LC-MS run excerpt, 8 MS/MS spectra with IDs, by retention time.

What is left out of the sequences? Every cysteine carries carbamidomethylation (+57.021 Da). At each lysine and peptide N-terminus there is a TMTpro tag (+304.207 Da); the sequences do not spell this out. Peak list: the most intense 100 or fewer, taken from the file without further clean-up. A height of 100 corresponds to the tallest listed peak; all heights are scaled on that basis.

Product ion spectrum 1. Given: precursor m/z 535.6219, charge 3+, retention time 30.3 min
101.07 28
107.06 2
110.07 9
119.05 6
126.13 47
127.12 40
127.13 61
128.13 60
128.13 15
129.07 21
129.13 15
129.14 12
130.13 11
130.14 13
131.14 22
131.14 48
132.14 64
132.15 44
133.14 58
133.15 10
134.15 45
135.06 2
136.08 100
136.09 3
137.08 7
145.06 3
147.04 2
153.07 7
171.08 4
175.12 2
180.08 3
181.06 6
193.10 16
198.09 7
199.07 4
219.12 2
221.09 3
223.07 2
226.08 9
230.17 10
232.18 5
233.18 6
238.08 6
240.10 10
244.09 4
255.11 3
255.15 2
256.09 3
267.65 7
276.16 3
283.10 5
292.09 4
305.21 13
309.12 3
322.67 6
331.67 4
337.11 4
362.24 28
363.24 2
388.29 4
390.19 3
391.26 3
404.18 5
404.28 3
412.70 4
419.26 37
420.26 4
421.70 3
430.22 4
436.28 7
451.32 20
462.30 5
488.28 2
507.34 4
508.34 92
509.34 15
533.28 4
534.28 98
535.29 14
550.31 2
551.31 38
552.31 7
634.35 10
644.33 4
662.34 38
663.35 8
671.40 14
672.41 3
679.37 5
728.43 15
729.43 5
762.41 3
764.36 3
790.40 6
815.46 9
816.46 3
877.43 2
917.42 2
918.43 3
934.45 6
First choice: GGDQQSGYGK (0.99)
Error: -0.8 ppm
Ion assignments: 101.07 Imm-Q; 126.13 tag reporter; 127.12 tag reporter; 127.13 tag reporter; 128.13 tag reporter; 128.13 tag reporter; 129.13 tag reporter; 129.14 tag reporter; 130.13 tag reporter; 130.14 tag reporter; 131.14 tag reporter; 131.14 tag reporter; 132.14 tag reporter; 132.15 tag reporter; 133.14 tag reporter; 133.15 tag reporter; 134.15 tag reporter; 136.08 Imm-Y; 137.08 Imm-Y iso1; 145.06 internal SG; 193.10 internal GY-CO; 221.09 internal GY; 244.09 internal DQ; 305.21 intact tag; 362.24 b1+; 363.24 b1+ iso1; 391.26 a2+; 419.26 b2+; 420.26 b2+ iso1; 451.32 y1+; 508.34 y2+; 509.34 y2+ iso1; 634.35 a4+; 644.33 b4-H2O+; 662.34 b4+; 663.35 b4+ iso1; 671.40 y3+; 672.41 y3+ iso1; 728.43 y4+; 729.43 y4+ iso1; 762.41 a5+; 790.40 b5+; 815.46 y5+; 816.46 y5+ iso1; 877.43 b6+; 917.42 b7-NH3+; 934.45 b7+

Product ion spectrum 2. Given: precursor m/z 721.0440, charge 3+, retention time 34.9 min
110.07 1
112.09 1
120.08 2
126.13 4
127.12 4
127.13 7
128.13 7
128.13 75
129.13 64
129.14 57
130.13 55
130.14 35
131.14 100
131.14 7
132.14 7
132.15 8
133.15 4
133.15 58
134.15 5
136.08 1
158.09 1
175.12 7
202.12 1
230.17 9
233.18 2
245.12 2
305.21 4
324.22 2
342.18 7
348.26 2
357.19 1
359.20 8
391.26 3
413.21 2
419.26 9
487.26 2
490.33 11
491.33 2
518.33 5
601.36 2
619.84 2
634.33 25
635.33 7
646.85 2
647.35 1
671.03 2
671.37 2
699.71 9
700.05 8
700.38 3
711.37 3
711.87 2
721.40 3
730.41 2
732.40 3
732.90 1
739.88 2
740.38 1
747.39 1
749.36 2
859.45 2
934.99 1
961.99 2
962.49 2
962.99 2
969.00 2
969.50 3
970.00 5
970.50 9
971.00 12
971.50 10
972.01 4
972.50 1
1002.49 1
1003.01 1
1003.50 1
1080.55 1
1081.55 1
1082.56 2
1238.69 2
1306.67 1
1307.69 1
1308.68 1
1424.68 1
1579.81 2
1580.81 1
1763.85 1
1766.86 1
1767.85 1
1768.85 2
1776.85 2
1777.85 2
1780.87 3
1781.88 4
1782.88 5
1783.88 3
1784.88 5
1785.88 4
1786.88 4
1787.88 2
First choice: NVM[Oxidation]EEGKDFQPSR (0.99)
Error: -1.3 ppm
Ion assignments: 112.09 Imm-R-NH3; 120.08 Imm-F; 126.13 tag reporter; 127.12 tag reporter; 127.13 tag reporter; 128.13 tag reporter; 128.13 tag reporter; 129.13 tag reporter; 129.14 tag reporter; 130.13 tag reporter; 130.14 tag reporter; 131.14 tag reporter; 131.14 tag reporter; 132.14 tag reporter; 132.15 tag reporter; 133.15 tag reporter; 133.15 tag reporter; 134.15 tag reporter; 158.09 y1-NH3+; 175.12 y1+; 245.12 y2-NH3+; 305.21 intact tag; 342.18 y3-NH3+; 359.20 y3+; 391.26 a1+; 419.26 b1+; 487.26 y4+; 490.33 a2+; 491.33 a2+ iso1; 518.33 b2+; 601.36 b3-CH4SO+; 619.84 y8++; 634.33 y5+; 635.33 y5+ iso1; 699.71 parent-CH4SO+++; 700.05 parent-CH4SO+++ iso1; 700.38 parent-CH4SO+++ iso2; 730.41 b4-CH4SO+; 739.88 y10-H2O++; 740.38 y10-H2O++ iso1; 749.36 y6+; 859.45 b5-CH4SO+; 1238.69 y8+; 1579.81 y11-CH4SO+; 1580.81 y11-CH4SO+ iso1

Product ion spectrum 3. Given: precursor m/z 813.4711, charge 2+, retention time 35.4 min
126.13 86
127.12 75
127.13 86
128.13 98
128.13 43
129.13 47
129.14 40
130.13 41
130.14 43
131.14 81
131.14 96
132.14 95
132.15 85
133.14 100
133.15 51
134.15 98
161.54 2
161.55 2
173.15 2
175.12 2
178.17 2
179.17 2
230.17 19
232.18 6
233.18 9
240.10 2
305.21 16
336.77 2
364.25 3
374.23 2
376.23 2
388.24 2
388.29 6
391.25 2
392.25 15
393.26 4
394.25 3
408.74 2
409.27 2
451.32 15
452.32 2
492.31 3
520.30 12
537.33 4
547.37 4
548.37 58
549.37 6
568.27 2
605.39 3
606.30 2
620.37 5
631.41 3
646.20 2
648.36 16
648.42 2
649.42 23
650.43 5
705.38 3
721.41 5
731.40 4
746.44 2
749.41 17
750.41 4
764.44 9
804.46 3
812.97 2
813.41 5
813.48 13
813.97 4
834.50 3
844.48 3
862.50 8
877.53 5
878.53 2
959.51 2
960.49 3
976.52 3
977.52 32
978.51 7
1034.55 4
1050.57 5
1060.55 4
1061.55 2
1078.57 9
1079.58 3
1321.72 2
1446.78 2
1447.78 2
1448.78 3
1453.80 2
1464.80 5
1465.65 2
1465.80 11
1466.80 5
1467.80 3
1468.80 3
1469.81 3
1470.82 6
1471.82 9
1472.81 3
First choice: SQQTLDTPK (0.99)
Error: -0.3 ppm
Ion assignments: 126.13 tag reporter; 127.12 tag reporter; 127.13 tag reporter; 128.13 tag reporter; 128.13 tag reporter; 129.13 tag reporter; 129.14 tag reporter; 130.13 tag reporter; 130.14 tag reporter; 131.14 tag reporter; 131.14 tag reporter; 132.14 tag reporter; 132.15 tag reporter; 133.14 tag reporter; 133.15 tag reporter; 134.15 tag reporter; 305.21 intact tag; 364.25 a1+; 392.25 b1+; 451.32 y1+; 452.32 y1+ iso1; 492.31 a2+; 520.30 b2+; 548.37 y2+; 549.37 y2+ iso1; 620.37 a3+; 631.41 y3-H2O+; 648.36 b3+; 649.42 y3+; 650.43 y3+ iso1; 721.41 a4+; 731.40 b4-H2O+; 746.44 y4-H2O+; 749.41 b4+; 750.41 b4+ iso1; 764.44 y4+; 804.46 parent-H2O++; 834.50 a5+; 844.48 b5-H2O+; 862.50 b5+; 877.53 y5+; 878.53 y5+ iso1; 959.51 b6-H2O+; 960.49 b6-NH3+; 977.52 b6+; 1050.57 a7+; 1060.55 b7-H2O+; 1061.55 b7-H2O+ iso1; 1078.57 b7+; 1079.58 b7+ iso1

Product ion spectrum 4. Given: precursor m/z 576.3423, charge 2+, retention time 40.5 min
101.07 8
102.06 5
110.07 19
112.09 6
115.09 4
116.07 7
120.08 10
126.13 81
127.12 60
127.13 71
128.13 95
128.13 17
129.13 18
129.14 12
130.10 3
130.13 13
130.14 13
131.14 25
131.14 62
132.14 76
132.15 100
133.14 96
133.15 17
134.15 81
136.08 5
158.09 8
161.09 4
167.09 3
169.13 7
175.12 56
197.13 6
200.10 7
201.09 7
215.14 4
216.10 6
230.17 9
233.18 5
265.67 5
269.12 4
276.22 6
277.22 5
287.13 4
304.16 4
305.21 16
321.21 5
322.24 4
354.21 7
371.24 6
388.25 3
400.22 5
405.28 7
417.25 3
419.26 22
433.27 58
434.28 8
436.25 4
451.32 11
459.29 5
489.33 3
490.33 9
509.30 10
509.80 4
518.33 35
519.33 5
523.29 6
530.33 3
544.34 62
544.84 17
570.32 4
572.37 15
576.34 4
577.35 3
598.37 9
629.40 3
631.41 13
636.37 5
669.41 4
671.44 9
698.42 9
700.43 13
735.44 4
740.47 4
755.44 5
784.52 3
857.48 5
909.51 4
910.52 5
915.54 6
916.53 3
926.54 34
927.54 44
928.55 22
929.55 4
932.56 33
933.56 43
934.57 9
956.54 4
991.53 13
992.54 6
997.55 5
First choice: M[Oxidation]ALVLER (0.90)
Error: -0.4 ppm
Ion assignments: 102.06 Imm-E; 112.09 Imm-R-NH3; 126.13 tag reporter; 127.12 tag reporter; 127.13 tag reporter; 128.13 tag reporter; 128.13 tag reporter; 129.13 tag reporter; 129.14 tag reporter; 130.13 tag reporter; 130.14 tag reporter; 131.14 tag reporter; 131.14 tag reporter; 132.14 tag reporter; 132.15 tag reporter; 133.14 tag reporter; 133.15 tag reporter; 134.15 tag reporter; 158.09 y1-NH3+; 175.12 y1+; 287.13 y2-NH3+; 304.16 y2+; 305.21 intact tag; 400.22 y3-NH3+; 417.25 y3+; 459.29 b2-CH4SO+; 523.29 b2+; 544.34 parent-CH4SO++; 544.84 parent-CH4SO++ iso1; 572.37 b3-CH4SO+; 629.40 y5+; 636.37 b3+; 671.44 b4-CH4SO+; 700.43 y6+; 735.44 b4+; 784.52 b5-CH4SO+
Probably mixed in: QPPIQSTAGAVPVR (3+, m/z 575.67): 371.24 y3+; 530.33 b2+; 598.37 y6+; 669.41 y7+; 740.47 b4+; 857.48 y9+

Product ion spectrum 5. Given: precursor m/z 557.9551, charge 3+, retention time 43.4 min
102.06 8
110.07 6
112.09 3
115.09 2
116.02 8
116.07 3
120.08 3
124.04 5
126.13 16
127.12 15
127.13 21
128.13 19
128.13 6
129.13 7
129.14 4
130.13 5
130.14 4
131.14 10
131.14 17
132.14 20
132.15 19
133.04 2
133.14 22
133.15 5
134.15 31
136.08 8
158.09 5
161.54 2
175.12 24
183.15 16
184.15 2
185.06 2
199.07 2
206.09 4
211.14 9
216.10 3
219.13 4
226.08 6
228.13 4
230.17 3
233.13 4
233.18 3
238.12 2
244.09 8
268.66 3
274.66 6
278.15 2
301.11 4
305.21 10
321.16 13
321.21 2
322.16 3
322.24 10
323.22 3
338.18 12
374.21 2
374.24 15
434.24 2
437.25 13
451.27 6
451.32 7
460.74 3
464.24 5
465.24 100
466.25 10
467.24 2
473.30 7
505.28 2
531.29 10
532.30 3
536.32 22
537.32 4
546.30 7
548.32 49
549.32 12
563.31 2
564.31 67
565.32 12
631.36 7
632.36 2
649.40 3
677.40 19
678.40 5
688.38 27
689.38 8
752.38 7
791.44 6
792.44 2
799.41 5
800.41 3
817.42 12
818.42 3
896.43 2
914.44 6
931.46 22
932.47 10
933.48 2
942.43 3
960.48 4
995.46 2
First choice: CVLNEGM[Oxidation]PIYR (0.99)
Error: -0.6 ppm
Ion assignments: 102.06 Imm-E; 112.09 Imm-R-NH3; 126.13 tag reporter; 127.12 tag reporter; 127.13 tag reporter; 128.13 tag reporter; 128.13 tag reporter; 129.13 tag reporter; 129.14 tag reporter; 130.13 tag reporter; 130.14 tag reporter; 131.14 tag reporter; 131.14 tag reporter; 132.14 tag reporter; 132.15 tag reporter; 133.04 Imm-C(cam); 133.14 tag reporter; 133.15 tag reporter; 134.15 tag reporter; 136.08 Imm-Y; 158.09 y1-NH3+; 175.12 y1+; 183.15 internal PI-CO; 184.15 internal PI-CO iso1; 211.14 internal PI; 216.10 internal NE-CO; 226.08 internal NE-H2O; 228.13 internal LN; 244.09 internal NE; 274.66 y4++; 301.11 internal NEG; 305.21 intact tag; 321.16 y2-NH3+; 322.16 y2-NH3+ iso1; 338.18 y2+; 374.21 internal PIY; 434.24 y3-NH3+; 437.25 a1+; 451.27 y3+; 465.24 b1+; 466.25 b1+ iso1; 531.29 y4-NH3+; 532.30 y4-NH3+ iso1; 536.32 a2+; 537.32 a2+ iso1; 546.30 b2-H2O+; 548.32 y4+; 549.32 y4+ iso1; 564.31 b2+; 565.32 b2+ iso1; 631.36 y5-CH4SO+; 632.36 y5-CH4SO+ iso1; 649.40 a3+; 677.40 b3+; 678.40 b3+ iso1; 688.38 y6-CH4SO+; 689.38 y6-CH4SO+ iso1; 752.38 y6+; 791.44 b4+; 792.44 b4+ iso1; 817.42 y7-CH4SO+; 818.42 y7-CH4SO+ iso1; 931.46 y8-CH4SO+; 932.47 y8-CH4SO+ iso1; 933.48 y8-CH4SO+ iso2; 960.48 b6-NH3+; 995.46 y8+

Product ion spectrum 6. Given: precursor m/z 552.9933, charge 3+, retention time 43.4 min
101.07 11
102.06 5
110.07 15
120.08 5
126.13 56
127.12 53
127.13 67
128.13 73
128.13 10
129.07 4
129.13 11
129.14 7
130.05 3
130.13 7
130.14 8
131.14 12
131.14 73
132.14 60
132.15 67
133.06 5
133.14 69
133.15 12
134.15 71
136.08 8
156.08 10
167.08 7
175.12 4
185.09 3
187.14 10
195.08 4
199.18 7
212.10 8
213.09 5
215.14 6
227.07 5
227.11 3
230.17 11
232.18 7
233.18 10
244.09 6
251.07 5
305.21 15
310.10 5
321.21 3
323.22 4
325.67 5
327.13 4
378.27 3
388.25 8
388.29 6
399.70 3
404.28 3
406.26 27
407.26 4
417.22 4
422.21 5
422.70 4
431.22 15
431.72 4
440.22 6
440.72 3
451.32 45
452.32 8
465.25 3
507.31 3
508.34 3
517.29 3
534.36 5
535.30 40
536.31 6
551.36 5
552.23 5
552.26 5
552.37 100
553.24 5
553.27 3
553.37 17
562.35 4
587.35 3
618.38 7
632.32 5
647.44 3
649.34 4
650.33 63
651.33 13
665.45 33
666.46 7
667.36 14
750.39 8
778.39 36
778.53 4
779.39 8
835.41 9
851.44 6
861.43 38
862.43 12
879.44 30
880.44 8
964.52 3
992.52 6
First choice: TEDQTLITK (0.99)
Error: -0.6 ppm
Ion assignments: 101.07 Imm-Q; 102.06 Imm-E; 126.13 tag reporter; 127.12 tag reporter; 127.13 tag reporter; 128.13 tag reporter; 128.13 tag reporter; 129.13 tag reporter; 129.14 tag reporter; 130.13 tag reporter; 130.14 tag reporter; 131.14 tag reporter; 131.14 tag reporter; 132.14 tag reporter; 132.15 tag reporter; 133.14 tag reporter; 133.15 tag reporter; 134.15 tag reporter; 187.14 internal TL-CO; 215.14 internal TL; 244.09 internal DQ; 305.21 intact tag; 378.27 a1+; 406.26 b1+; 407.26 b1+ iso1; 451.32 y1+; 452.32 y1+ iso1; 507.31 a2+; 517.29 b2-H2O+; 534.36 y2-H2O+; 535.30 b2+; 536.31 b2+ iso1; 632.32 b3-H2O+; 647.44 y3-H2O+; 650.33 b3+; 651.33 b3+ iso1; 665.45 y3+; 666.46 y3+ iso1; 750.39 a4+; 778.39 b4+; 778.53 y4+; 779.39 b4+ iso1; 851.44 a5+; 861.43 b5-H2O+; 862.43 b5-H2O+ iso1; 879.44 b5+; 880.44 b5+ iso1; 964.52 a6+; 992.52 b6+

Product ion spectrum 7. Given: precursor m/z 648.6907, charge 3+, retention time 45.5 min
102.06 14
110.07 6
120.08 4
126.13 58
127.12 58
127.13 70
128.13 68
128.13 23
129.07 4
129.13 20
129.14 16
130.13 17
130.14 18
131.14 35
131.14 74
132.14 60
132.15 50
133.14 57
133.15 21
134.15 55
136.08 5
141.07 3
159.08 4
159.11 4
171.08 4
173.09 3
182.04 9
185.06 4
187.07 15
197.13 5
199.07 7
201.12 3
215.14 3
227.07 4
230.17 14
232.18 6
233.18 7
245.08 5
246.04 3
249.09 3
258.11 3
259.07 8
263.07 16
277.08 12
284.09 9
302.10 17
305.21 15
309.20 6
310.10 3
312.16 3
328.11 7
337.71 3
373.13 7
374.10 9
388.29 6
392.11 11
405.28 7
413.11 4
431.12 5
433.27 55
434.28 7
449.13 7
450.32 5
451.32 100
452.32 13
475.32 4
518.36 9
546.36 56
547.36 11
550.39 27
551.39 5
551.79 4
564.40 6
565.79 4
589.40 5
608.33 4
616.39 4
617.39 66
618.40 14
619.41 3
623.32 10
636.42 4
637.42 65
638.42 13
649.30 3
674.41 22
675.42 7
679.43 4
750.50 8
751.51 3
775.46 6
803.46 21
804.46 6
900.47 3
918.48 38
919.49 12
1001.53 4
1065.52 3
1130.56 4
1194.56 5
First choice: QLAGEDM[Oxidation]EISVK (0.99)
Error: -1.4 ppm
Ion assignments: 102.06 Imm-E; 126.13 tag reporter; 127.12 tag reporter; 127.13 tag reporter; 128.13 tag reporter; 128.13 tag reporter; 129.07 internal AG; 129.13 tag reporter; 129.14 tag reporter; 130.13 tag reporter; 130.14 tag reporter; 131.14 tag reporter; 131.14 tag reporter; 132.14 tag reporter; 132.15 tag reporter; 133.14 tag reporter; 133.15 tag reporter; 134.15 tag reporter; 159.08 internal GE-CO; 187.07 internal GE; 201.12 internal IS; 227.07 internal ED-H2O; 245.08 internal ED; 249.09 internal M[Oxidation]E-CO; 258.11 internal AGE; 259.07 internal M[Oxidation]E-H2O; 263.07 internal DM[Oxidation]; 277.08 internal M[Oxidation]E; 284.09 internal GED-H2O; 302.10 internal GED; 305.21 intact tag; 373.13 internal AGED; 374.10 internal EDM[Oxidation]-H2O; 392.11 internal EDM[Oxidation]; 405.28 a1+; 433.27 b1+; 434.28 b1+ iso1; 449.13 internal GEDM[Oxidation]; 451.32 y1+; 452.32 y1+ iso1; 518.36 a2+; 546.36 b2+; 547.36 b2+ iso1; 550.39 y2+; 551.39 y2+ iso1; 589.40 a3+; 617.39 b3+; 618.40 b3+ iso1; 619.41 y3-H2O+; 637.42 y3+; 638.42 y3+ iso1; 674.41 b4+; 675.42 b4+ iso1; 750.50 y4+; 751.51 y4+ iso1; 775.46 a5+; 803.46 b5+; 804.46 b5+ iso1; 900.47 b6-H2O+; 918.48 b6+; 919.49 b6+ iso1; 1001.53 b7-CH4SO+; 1065.52 b7+; 1130.56 b8-CH4SO+; 1194.56 b8+

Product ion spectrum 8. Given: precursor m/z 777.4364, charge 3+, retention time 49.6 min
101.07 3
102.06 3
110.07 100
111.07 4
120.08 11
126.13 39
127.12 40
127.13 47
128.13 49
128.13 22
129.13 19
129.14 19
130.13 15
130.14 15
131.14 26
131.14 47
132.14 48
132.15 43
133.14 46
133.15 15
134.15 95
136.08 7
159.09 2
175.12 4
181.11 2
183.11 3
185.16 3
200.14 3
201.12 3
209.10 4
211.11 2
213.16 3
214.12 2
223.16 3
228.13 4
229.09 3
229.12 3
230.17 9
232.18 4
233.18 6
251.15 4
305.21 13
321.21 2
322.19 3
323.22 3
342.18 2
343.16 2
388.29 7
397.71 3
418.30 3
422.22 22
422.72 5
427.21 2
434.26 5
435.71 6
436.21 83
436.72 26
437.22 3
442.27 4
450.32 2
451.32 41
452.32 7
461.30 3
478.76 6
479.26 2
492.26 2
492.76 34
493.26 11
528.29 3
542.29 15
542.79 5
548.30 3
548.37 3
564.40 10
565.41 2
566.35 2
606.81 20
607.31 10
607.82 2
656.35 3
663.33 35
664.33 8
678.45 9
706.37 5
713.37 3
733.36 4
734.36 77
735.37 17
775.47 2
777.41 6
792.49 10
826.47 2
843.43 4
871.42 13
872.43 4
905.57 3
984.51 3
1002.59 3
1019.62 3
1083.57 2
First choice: ENDAHLVEVNLNNIK (0.99)
Error: -0.6 ppm
Ion assignments: 102.06 Imm-E; 110.07 Imm-H; 111.07 Imm-H iso1; 126.13 tag reporter; 127.12 tag reporter; 127.13 tag reporter; 128.13 tag reporter; 128.13 tag reporter; 129.13 tag reporter; 129.14 tag reporter; 130.13 tag reporter; 130.14 tag reporter; 131.14 tag reporter; 131.14 tag reporter; 132.14 tag reporter; 132.15 tag reporter; 133.14 tag reporter; 133.15 tag reporter; 134.15 tag reporter; 181.11 internal AH-CO; 185.16 internal LV-CO; 200.14 internal NL-CO; 201.12 internal VE-CO; 209.10 internal AH; 211.11 internal VE-H2O; 213.16 internal LV; 214.12 internal VN; 223.16 internal HL-CO; 228.13 internal NL; 229.09 internal NN; 229.12 internal VE; 251.15 internal HL; 305.21 intact tag; 322.19 internal AHL; 342.18 internal NLN; 343.16 internal EVN; 427.21 b5-H2O++; 434.26 b1+; 436.21 b5++; 436.72 b5++ iso1; 437.22 internal DAHL; 451.32 y1+; 452.32 y1+ iso1; 479.26 internal HLVE; 492.76 b6++; 493.26 b6++ iso1; 542.29 b7++; 542.79 b7++ iso1; 548.30 b2+; 564.40 y2+; 565.41 y2+ iso1; 606.81 b8++; 607.31 b8++ iso1; 607.82 b8++ iso2; 656.35 b9++; 663.33 b3+; 664.33 b3+ iso1; 678.45 y3+; 706.37 a4+; 713.37 b10++; 734.36 b4+; 735.37 b4+ iso1; 775.47 y4-NH3+; 792.49 y4+; 843.43 a5+; 871.42 b5+; 872.43 b5+ iso1; 905.57 y5+; 984.51 b6+; 1002.59 y6-NH3+; 1019.62 y6+; 1083.57 b7+

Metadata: The biological material was derived from Homo sapiens. The sample: strain: HEK293; material: cells; fraction: 8. For digestion, trypsin was used. Data were collected with HCD fragmentation on Q Exactive.